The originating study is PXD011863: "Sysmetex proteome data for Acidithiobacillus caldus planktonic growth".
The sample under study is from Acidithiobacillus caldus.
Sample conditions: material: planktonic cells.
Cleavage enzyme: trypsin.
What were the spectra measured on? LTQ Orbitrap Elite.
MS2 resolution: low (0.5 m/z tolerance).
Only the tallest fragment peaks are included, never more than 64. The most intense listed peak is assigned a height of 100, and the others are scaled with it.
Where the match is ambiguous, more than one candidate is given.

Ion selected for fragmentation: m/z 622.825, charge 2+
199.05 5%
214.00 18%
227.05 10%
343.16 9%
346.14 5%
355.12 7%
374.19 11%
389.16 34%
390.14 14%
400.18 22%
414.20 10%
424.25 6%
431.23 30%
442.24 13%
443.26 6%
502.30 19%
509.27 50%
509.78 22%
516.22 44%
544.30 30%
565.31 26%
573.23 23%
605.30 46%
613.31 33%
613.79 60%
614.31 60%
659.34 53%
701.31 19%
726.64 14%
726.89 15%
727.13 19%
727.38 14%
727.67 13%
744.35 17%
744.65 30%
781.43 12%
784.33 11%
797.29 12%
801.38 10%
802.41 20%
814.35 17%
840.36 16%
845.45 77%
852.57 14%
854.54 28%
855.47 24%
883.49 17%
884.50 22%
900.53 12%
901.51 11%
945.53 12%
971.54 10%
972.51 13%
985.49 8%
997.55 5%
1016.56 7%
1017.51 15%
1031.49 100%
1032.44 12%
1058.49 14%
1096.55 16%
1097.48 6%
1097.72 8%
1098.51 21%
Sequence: VNWWDIGNLK
Assignment confidence: high, 99%
Molecular formula: C59H85N15O15; Explained intensity: 42%; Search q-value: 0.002; Protein's organism: Acidithiobacillus caldus; Measured neutral mass: 1243.635 Da; Peptide ends: one end was not made by the enzyme
Fragment assignments: 214.00 b2, 374.19 y3, 400.18 b3, 414.20 y4-NH3 or y7-H2O^2, 431.23 y4, 516.22 y8^2, 544.30 y5, 573.23 y9^2, 613.79 parent-H2O^2, 659.34 y6, 701.31 b5, 797.29 b6-NH3, 814.35 b6, 845.45 y7, 985.49 b8, 1031.49 y8, 1032.44 y8 isotope, 1098.51 b9